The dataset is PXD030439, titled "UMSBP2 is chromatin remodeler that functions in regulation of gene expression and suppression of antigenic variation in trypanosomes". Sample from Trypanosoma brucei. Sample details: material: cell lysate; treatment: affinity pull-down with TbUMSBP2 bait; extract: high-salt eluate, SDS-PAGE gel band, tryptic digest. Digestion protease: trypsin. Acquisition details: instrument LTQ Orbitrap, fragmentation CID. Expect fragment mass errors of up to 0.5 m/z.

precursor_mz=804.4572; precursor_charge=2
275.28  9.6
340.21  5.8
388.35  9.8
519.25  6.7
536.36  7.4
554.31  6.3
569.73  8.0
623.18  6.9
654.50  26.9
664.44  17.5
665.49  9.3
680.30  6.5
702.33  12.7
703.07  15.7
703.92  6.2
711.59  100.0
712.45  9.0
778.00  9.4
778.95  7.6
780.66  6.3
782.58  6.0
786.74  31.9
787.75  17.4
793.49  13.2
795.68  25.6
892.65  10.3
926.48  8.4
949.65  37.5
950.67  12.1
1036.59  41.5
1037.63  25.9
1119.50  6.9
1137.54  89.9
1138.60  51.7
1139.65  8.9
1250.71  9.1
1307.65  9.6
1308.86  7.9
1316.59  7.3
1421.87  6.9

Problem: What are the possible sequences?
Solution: SVNGLTSGVEYLLKK
Estimated confidence: secure, 99%

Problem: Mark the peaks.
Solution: 275.28 [y2]; 340.21 [b4-H2O]; 388.35 [y3]; 519.25 [y9++]; 554.31 [b6-H2O]; 569.73 [y10++]; 654.50 [y12++]; 664.44 [y5]; 665.49 [y5 isotope]; 702.33 [y13-H2O++]; 711.59 [y13++]; 793.49 [y6]; 795.68 [prec-H2O++]; 892.65 [y7]; 926.48 [b10-H2O]; 949.65 [y8]; 950.67 [y8 isotope]; 1036.59 [y9]; 1037.63 [y9 isotope]; 1119.50 [y10-H2O]; 1137.54 [y10]; 1138.60 [y10 isotope]; 1250.71 [y11]; 1307.65 [y12]; 1316.59 [b13-NH3]; 1421.87 [y13]

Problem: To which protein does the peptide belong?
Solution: Dihydrolipoyl dehydrogenase (Q04933), residues 100 to 114.